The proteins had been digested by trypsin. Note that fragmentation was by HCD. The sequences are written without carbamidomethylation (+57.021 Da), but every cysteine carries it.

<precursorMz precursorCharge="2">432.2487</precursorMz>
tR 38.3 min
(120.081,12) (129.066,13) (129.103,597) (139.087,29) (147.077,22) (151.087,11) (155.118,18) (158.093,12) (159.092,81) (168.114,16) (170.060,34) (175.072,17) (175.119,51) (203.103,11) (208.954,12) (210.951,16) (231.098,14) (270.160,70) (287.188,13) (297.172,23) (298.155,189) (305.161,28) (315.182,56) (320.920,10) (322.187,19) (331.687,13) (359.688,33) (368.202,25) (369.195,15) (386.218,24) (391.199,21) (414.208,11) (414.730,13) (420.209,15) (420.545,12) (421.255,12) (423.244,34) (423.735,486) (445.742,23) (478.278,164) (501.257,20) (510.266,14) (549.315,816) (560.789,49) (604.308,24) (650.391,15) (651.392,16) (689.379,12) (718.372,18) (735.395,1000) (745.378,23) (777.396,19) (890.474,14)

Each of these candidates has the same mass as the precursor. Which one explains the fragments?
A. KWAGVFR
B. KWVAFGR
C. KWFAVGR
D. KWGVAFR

Answer: A, KWAGVFR. Matching the b and y ions to the spectrum gives 10 for A, 6 for B, 6 for C and 7 for D.

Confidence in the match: high
Explained peaks: 120.081 [immonium F], 129.066 [int. AG], 158.093 [y1-NH3], 159.092 [immonium W], 175.119 [y1], 287.188 [a2], 297.172 [b2-H2O], 298.155 [b2-NH3], 305.161 [y2-NH3], 315.182 [b2], 322.187 [y2], 359.688 [y6-NH3++], 368.202 [y6++], 369.195 [b3-NH3], 386.218 [b3], 421.255 [y3], 423.244 [precursor-H2O++], 423.735 [precursor-NH3++], 478.278 [y4], 549.315 [y5], 689.379 [b6], 718.372 [y6-NH3], 735.395 [y6]